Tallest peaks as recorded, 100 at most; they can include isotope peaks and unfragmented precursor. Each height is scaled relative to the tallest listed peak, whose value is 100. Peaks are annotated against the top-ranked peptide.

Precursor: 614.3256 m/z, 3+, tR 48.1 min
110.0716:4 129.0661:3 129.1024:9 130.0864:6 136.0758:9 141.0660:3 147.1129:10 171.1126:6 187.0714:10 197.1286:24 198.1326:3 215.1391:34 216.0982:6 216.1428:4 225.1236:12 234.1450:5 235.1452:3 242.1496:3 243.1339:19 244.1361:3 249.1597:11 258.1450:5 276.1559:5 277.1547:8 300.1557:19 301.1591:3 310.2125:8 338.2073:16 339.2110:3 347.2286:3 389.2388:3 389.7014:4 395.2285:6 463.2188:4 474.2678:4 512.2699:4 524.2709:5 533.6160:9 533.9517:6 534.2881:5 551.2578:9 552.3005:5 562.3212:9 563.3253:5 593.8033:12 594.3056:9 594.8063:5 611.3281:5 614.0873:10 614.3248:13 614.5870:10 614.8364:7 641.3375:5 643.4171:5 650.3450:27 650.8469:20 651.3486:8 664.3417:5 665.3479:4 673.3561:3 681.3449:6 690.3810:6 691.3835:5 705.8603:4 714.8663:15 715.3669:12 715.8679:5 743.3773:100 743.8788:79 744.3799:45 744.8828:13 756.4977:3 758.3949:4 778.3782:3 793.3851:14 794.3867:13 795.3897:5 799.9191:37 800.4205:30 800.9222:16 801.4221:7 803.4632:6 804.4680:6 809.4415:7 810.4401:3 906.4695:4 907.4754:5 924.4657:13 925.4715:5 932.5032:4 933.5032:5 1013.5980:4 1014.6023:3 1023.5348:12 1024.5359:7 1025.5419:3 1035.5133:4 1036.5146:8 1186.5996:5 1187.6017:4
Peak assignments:
ion	m/z
y1 +K	147.11
y2 +E	276.16
y3 +L	389.24
y4 +Y	552.30
y5 +E	681.34
y6 +K	809.44
y7 +D	924.47
y8 +V	1023.53
y8(2+)	512.27
y9 +Y	1186.60
y9(2+)	593.80
y10(2+) +L	650.35
y11(2+) +E	714.87
y12(2+) +G	743.38
y13(2+) +L	799.92
y13(3+)	533.62
b2 +Q[+0.9840]L	243.13
y1-H2O	129.10
y1-NH3	130.09
y2-H2O	258.15
y4-H2O	534.29
y10-H2O(2+)	641.34
y11-H2O(2+)	705.86
b2-H2O	225.12
b3-H2O	338.21
b4-H2O	395.23
b5-H2O	524.27
a2	215.14
prec(3+)	614.32
internal LG	171.11
internal GE	187.07
internal LY-CO	249.16
internal LY	277.15
internal LGE	300.16
internal GELY	463.22
Y immonium	136.08
a2 iso1	216.14
b2 iso1	244.14
internal LGE iso1	301.16
b3-H2O iso1	339.21
y13(3+) iso1	533.95
y9(2+) iso1	594.31
y9(2+) iso2	594.81
y10(2+) iso1	650.85
y10(2+) iso2	651.35
y11(2+) iso1	715.37
y11(2+) iso2	715.87
y12(2+) iso1	743.88
y12(2+) iso2	744.38
y12(2+) iso3	744.88
y13(2+) iso1	800.42
y13(2+) iso2	800.92
y13(2+) iso3	801.42
y6 iso1	810.44
y7 iso1	925.47
y8 iso1	1024.54
y8 iso2	1025.54
y9 iso1	1187.60
Possible peptides:
  Q[+0.9840]LLGELYVDKEYLEK [99%]
Modified residues: deamidation on Q1
Formula: C85H133N17O28
Monoisotopic mass: 1839.9506 Da
Matched intensity: 76%
Bonds covered: 13 of 14
Source protein: Outer dynein arm-docking complex subunit 4 (ODAD4, Q96NG3)
Species: Homo sapiens

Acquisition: Organism(s): Homo sapiens. Protein digestion was performed with trypsin. Which fragmentation method? HCD.